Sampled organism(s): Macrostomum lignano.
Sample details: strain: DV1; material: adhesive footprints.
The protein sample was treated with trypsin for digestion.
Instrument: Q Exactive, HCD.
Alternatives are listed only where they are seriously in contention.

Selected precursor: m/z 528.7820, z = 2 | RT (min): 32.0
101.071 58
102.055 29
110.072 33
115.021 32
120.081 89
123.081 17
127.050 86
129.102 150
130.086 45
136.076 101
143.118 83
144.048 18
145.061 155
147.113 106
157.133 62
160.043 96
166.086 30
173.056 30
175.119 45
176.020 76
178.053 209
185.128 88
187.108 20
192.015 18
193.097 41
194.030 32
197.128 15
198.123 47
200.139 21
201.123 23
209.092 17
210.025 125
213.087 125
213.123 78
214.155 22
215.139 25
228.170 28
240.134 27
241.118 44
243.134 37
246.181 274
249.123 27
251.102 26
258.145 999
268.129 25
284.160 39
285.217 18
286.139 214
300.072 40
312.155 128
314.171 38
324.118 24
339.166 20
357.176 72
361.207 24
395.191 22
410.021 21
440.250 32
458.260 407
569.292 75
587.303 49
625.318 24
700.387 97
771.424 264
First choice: (+57.02)-DLALEPDVK
How sure: leaning
Lower-ranked matches: D(+57.02)LALEPDVK (doubtful)
Annotated peaks for the leading candidate: 102.055 (imm. E) | 129.102 (y1-H2O) | 130.086 (y1-NH3) | 145.061 (a1) | 147.113 (y1) | 157.133 (internal LA-CO) | 173.056 (b1) | 185.128 (internal LA) | 213.087 (internal PD) | 215.139 (internal LE-CO) | 228.170 (y2-H2O) | 243.134 (internal LE) | 246.181 (y2) | 258.145 (a2) | 268.129 (b2-H2O) | 286.139 (b2) | 312.155 (internal PDV) | 314.171 (internal ALE) | 339.166 (b3-H2O) | 357.176 (b3) | 361.207 (y3) | 440.250 (y4-H2O) | 458.260 (y4) | 569.292 (y5-H2O) | 587.303 (y5) | 700.387 (y6) | 771.424 (y7)